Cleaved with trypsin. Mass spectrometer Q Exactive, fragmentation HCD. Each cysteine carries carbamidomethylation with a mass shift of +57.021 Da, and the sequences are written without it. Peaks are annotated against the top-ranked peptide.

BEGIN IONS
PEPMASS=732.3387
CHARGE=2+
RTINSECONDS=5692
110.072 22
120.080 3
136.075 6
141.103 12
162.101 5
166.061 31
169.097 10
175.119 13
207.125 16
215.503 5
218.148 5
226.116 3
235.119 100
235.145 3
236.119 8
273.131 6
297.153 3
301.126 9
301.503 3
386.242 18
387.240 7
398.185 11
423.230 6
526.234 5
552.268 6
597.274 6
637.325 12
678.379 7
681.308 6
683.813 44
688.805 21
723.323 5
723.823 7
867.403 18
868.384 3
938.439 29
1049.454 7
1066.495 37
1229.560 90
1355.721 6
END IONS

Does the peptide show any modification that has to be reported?
No, none to report.

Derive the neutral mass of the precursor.
Multiplying (m/z − 1.00728) by 2 gives a neutral mass of 1462.663 Da.

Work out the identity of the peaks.
immonium H at 110.072, immonium F at 120.080, immonium Y at 136.075, y1 at 175.119, a2 at 207.125, b2 at 235.119, b3 at 398.185, y3 at 423.230, b4 at 526.234, y4 at 552.268, b5 at 597.274, y5 at 681.308, y10^2+ at 683.813, p-H2O^2+ at 723.323, p-NH3^2+ at 723.823, y6 at 867.403, y7 at 938.439, y8-NH3 at 1049.454, y8 at 1066.495, y9 at 1229.560

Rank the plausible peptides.
PHYQAWEEFTR
Confidence: near certain, 99%

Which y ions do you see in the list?
y1, y3, y4, y5, y6, y7, y8, y9 and y10.